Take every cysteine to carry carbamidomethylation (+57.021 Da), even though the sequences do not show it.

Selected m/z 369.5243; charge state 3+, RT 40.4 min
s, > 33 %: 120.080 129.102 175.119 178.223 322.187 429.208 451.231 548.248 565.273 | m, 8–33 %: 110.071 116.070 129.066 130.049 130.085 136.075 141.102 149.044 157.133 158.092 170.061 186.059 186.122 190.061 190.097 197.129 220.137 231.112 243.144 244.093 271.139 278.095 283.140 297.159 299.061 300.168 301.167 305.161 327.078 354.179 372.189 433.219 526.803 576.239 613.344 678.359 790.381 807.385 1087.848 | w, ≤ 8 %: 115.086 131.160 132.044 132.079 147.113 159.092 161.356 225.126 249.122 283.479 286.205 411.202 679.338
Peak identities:
120.080  imm F
158.092  y1-NH3
175.119  y1
244.093  internal NE
283.140  y4^2
300.168  b2
305.161  y2-NH3
322.187  y2
354.179  internal K(gg)E-H2O
372.189  internal K(gg)E
411.202  b3-H2O
429.208  b3
433.219  y3-H2O
451.231  y3
548.248  y4-NH3
565.273  y4
678.359  y5
790.381  y6-NH3
Best match: GK(gg)ELNEFR
P(correct): 99%
Molecular formula: C47H75N15O16; Monoisotopic mass: 1105.5516 Da; Mass error: -0.5 ppm; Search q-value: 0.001; Protein match: Prefoldin subunit 2 (PFDN2, Q9UHV9); Protein positions: 112-119; Organism: Homo sapiens; Observed mass: 1105.551 Da; Residues the ladder does not order: G1-K2

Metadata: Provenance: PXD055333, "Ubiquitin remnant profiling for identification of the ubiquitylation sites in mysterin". The sample was taken from Homo sapiens. Recorded for this sample: strain: HEK293T; material: cells; genotype: mysterin wild type overexpression; extract: K-ε-GG ubiquitin remnant peptide enrichment. The sample was digested using trypsin. Mass spectrometer Orbitrap Fusion Lumos, fragmentation HCD.